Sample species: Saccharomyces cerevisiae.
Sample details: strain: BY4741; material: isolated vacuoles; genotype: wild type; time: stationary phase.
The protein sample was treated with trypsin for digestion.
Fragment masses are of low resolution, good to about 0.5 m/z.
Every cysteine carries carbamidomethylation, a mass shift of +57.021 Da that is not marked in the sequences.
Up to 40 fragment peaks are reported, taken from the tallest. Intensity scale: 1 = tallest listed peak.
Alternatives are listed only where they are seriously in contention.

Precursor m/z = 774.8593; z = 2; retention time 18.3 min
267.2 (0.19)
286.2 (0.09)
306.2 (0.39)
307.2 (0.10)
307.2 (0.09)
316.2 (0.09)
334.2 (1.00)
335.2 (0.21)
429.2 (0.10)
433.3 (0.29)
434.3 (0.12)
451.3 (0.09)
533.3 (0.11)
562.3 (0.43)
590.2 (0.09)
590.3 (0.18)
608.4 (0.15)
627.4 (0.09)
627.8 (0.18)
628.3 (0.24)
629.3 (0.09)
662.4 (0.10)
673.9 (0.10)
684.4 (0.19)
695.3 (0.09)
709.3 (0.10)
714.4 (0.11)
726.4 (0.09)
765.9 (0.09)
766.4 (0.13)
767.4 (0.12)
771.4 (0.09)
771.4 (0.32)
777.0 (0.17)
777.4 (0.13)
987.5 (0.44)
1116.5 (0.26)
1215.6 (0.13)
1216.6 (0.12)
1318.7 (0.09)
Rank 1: FWVESEGPHANLY 99%
Modified residues: none
Error: -0.3 ppm
Cleavages seen: 7 of 12
Precursor neutral mass: 1547.704 Da
Marked peaks: {"306.2": "a2+", "316.2": "b2-H2O+", "334.2": "b2+", "433.3": "b3+", "562.3": "b4+", "608.4": "y11++", "627.8": "b11++", "684.4": "b12++", "714.4": "y6+", "765.9": "parent-H2O++", "771.4": "y7+", "987.5": "y9+", "1116.5": "y10+", "1215.6": "y11+", "1216.6": "y11+ isotope"}